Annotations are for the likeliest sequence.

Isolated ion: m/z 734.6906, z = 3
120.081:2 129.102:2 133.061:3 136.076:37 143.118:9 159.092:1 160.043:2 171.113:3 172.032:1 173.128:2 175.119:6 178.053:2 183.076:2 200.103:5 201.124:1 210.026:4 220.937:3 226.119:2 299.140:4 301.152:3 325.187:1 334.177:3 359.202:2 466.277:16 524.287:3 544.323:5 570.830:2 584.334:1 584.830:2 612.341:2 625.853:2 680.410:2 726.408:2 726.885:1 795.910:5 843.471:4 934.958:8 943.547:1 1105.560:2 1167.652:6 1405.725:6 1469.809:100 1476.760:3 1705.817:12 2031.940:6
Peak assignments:
mz,ion
120.081,imm F
136.076,imm Y
143.118,a2
171.113,b2
175.119,y1
200.103,internal AAG
334.177,b3
544.323,y6
795.910,y16++
934.958,y18++
1105.560,y11
1405.725,y14
1476.760,y15
1705.817,y17
2031.940,y19
Peptide call: GLYYDNAGSRPTFTDAAGAVR, probable, 90%
Modified residues: none | Calculated monoisotopic mass: 2201.0501 Da | Error: -0.1 ppm | Explained intensity: 38% | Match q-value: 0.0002 | Order not shown by the fragments: G1-L2, G8-R10, P11-D15, A16-V20

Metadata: The proteins were cleaved with trypsin. Analysis was carried out on Orbitrap Fusion. Charge deconvolution was applied to those fragments whose charge was readable.